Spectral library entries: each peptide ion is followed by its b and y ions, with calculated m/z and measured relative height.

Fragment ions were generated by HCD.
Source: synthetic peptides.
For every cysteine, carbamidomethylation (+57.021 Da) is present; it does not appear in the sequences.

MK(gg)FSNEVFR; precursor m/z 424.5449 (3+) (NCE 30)
161.597 1 y2^2
175.119 31 y1
211.132 1 y3^2
322.187 100 y2
361.668 1 b5^2
374.186 9 b2
421.256 46 y3
521.254 7 b3
550.298 17 y4
608.286 3 b4
664.341 6 y5
722.329 5 b5
751.373 6 y6
851.372 5 b6
898.442 2 y7

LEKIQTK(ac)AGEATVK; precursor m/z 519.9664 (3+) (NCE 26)
147.113 5 y1
243.134 17 b2
246.181 3 y2
338.187 4 y7^2
347.229 3 y3
357.213 3 b6^2
371.229 4 b3
418.266 8 y4
423.240 9 y8^2
442.266 11 b7^2
473.764 12 y9^2
477.785 5 b8^2
484.313 5 b4
537.793 3 y10^2
547.309 4 y5
570.817 2 b10^2
594.335 4 y11^2
604.330 52 y6
612.372 7 b5
658.383 100 y12^2
675.367 72 y7
713.419 7 b6
722.904 96 y13^2
845.473 10 y8
883.525 3 b7
946.520 8 y9
1074.579 2 y10
1187.663 3 y11

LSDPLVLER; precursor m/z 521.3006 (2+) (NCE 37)
175.119 15 y1
201.123 7 b2
304.162 4 y2
316.150 2 b3
363.729 13 y6^2
413.203 2 b4
417.246 18 y3
516.314 32 y4
629.398 22 y5
726.451 100 y6
841.478 14 y7
928.510 16 y8

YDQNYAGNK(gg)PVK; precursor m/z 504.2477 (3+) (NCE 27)
147.113 32 y1
246.181 4 y2
279.098 20 b2
343.234 68 y3
350.211 8 y5^2
378.722 12 y6^2
407.156 12 b3
495.772 9 y8^2
521.199 47 b4
552.793 6 y9^2
585.372 21 y4
616.823 10 y10^2
674.336 25 y11^2
684.262 46 b5
699.415 22 y5
756.436 100 y6
827.473 36 y7
990.537 6 y8
1104.580 7 y9